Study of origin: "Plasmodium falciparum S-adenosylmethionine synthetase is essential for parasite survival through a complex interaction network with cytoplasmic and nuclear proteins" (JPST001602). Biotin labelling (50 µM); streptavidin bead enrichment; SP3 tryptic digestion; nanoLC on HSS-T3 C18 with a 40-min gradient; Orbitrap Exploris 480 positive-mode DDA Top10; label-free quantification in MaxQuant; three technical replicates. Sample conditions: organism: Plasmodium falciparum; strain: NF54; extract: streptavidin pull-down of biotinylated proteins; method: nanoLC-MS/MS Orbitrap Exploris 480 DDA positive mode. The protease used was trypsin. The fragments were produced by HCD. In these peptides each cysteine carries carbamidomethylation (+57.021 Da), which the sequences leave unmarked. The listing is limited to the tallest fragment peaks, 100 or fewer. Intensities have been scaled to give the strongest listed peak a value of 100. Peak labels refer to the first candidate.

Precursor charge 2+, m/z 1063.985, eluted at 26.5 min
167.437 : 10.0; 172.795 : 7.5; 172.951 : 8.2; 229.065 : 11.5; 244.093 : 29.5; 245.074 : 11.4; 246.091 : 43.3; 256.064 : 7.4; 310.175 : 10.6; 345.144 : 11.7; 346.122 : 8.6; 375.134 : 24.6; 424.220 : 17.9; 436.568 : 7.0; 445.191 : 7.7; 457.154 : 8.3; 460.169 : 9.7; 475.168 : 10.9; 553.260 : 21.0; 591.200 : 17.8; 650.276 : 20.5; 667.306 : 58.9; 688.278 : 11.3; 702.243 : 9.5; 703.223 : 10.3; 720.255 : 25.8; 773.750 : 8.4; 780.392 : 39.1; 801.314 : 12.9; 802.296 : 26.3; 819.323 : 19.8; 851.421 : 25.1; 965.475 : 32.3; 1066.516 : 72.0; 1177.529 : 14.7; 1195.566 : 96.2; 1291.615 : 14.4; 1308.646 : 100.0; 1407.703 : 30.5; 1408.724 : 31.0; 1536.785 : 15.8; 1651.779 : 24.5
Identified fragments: 229.065 is b_2-NH3, 244.093 is internal NE, 246.091 is b_2, 310.175 is y_2, 345.144 is internal NET, 346.122 is internal ETD, 375.134 is b_3, 424.220 is y_3, 445.191 is internal TDEV, 460.169 is internal NETD, 475.168 is internal ETDE, 553.260 is y_4, 591.200 is b_5, 650.276 is y_5-NH3, 667.306 is y_5, 702.243 is b_6-H2O, 703.223 is b_6-NH3, 720.255 is b_6, 780.392 is y_6, 801.314 is b_7-H2O, 802.296 is b_7-NH3, 819.323 is b_7, 851.421 is y_7, 965.475 is y_8, 1066.516 is y_9, 1177.529 is y_10-H2O, 1195.566 is y_10, 1291.615 is y_11-NH3, 1308.646 is y_11, 1407.703 is y_12, 1651.779 is y_14
Sequences that fit:
  MNETDEVIETNAINENYK: 99%
Mods: none
Formula: C88H139N23O36S
Matched intensity: 87%
Cleavages seen: 15 of 17
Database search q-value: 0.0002
Residues the ladder does not order: M1-N2, Y17-K18